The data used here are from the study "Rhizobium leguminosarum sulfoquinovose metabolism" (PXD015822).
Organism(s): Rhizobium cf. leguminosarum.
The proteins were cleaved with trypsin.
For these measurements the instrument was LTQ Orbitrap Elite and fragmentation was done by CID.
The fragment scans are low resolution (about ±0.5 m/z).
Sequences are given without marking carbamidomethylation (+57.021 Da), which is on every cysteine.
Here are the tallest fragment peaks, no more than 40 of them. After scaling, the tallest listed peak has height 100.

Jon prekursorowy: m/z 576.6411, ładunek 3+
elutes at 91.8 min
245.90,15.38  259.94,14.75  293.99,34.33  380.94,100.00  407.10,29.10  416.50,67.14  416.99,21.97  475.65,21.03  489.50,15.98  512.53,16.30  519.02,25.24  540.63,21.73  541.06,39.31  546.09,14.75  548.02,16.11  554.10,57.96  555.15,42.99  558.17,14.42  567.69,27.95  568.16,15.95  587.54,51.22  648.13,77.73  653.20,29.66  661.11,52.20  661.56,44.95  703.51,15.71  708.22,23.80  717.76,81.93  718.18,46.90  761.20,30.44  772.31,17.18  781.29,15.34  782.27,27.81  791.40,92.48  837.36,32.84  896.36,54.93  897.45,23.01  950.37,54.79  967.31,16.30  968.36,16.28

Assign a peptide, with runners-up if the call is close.
HGNPIELADQVFLFK
Reliability: confident, 99%
Alternative assignments: none

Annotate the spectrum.
380.94,b7^2
791.40,b14^2
717.76,b13^2
648.13,b6
416.50,b8^2
554.10,y4
896.36,y7
661.11,b12^2
587.54,b11^2
541.06,y9^2
293.99,y2
761.20,b7
653.20,y5
407.10,y3
782.27,b14-H2O^2
519.02,b5
897.45,y7 isotope
967.31,y8
781.29,y6
259.94,b5^2

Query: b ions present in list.
b5, b6, b7, b8, b11, b12, b13 and b14.

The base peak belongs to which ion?
Assignment for m/z 380.94: b7^2, i.e. the first 7 residues (HGNPIEL), charge 2+.

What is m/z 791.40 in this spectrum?
At m/z 791.40: b14^2, corresponding to the first 14 residues (HGNPIELADQVFLF), charge 2+.